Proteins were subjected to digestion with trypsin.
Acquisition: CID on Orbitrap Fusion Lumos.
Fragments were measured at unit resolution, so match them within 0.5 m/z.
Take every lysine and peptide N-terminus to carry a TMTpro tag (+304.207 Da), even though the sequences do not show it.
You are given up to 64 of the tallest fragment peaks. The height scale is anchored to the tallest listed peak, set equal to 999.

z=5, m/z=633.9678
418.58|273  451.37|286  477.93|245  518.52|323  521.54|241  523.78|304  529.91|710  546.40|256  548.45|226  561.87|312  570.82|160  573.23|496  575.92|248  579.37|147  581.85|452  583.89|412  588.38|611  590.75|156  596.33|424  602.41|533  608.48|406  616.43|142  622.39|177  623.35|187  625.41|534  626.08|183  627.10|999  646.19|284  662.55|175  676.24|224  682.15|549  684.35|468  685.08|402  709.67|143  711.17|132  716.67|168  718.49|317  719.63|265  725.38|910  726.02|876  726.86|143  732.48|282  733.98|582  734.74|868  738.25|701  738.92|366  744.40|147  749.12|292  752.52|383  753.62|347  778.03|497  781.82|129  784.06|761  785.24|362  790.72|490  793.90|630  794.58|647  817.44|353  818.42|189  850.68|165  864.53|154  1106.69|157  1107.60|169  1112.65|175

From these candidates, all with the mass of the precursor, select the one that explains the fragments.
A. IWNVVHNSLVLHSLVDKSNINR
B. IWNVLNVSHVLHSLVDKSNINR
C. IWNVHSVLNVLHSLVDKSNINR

C, that is, IWNVHSVLNVLHSLVDKSNINR. How many b and y ions match? 19 for A, 19 for B and 25 for C.

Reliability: 99%
Annotated peaks: 477.93 -> b5^2+, 521.54 -> b6^2+, 529.91 -> y11^3+, 570.82 -> b7^2+, 573.23 -> b12^3+, 575.92 -> y7^2+, 676.24 -> y15^3+, 684.35 -> b9^2+, 718.49 -> b3, 733.98 -> b10^2+, 738.25 -> y17^3+, 784.06 -> y18^3+, 790.72 -> b11^2+, 793.90 -> y11^2+, 817.44 -> b4, 818.42 -> b4 isotope, 1106.69 -> y17^2+, 1112.65 -> a7